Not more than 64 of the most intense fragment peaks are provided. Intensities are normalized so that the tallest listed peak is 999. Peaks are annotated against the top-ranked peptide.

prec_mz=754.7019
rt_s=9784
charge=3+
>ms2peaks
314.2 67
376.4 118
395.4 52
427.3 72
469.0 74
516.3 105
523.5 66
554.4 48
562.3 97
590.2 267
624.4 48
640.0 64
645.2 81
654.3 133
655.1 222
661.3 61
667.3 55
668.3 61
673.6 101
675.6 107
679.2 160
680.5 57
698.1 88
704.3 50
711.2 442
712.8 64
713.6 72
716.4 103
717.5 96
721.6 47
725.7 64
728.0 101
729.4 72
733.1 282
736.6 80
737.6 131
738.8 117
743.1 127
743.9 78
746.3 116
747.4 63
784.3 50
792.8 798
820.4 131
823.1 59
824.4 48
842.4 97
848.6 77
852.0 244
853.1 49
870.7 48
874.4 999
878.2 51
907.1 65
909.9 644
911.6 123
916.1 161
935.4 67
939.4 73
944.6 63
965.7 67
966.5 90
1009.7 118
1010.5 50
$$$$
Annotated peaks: 376.4 (y1 +K(tmt)); 523.5 (y2 +F); 654.3 (y8(2+)); 711.2 (y9(2+) +I); 792.8 (y10(2+) +Y); 874.4 (y11(2+) +Y); 909.9 (y12(2+) +A); 1009.7 (y14(2+) +SL); 673.6 (y14(3+)); 516.3 (b5); 679.2 (b6 +Y); 842.4 (b7 +Y); 737.6 (b12(2+)); 870.7 (b14(2+) +HE); 314.2 (b3-H2O); 661.3 (b6-H2O); 824.4 (b7-H2O)
Leading candidate: DESLAYYIENQFHEFK(tmt) (prob. 0.99)
Chemical formula: C102[13C]4H149N22[15N]O32
Mass error: -0.2 ppm
Share of listed intensity explained: 49%
Cleavages seen: 9 of 15
Source protein: Transferrin receptor protein 1 (Tfrc, Q62351)
Protein positions: 164-179
Organism: Mus musculus

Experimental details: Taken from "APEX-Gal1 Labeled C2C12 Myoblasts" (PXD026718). Derived from Mus musculus. Experimental condition: strain: C2C12; material: myoblast cells; treatment: APEX-galectin-1 proximity labeling; extract: streptavidin enrichment of biotinylated proteins. Proteins were subjected to digestion with trypsin. Acquisition details: instrument Orbitrap Fusion, fragmentation CID. Fragment masses are of low resolution, good to about 0.5 m/z.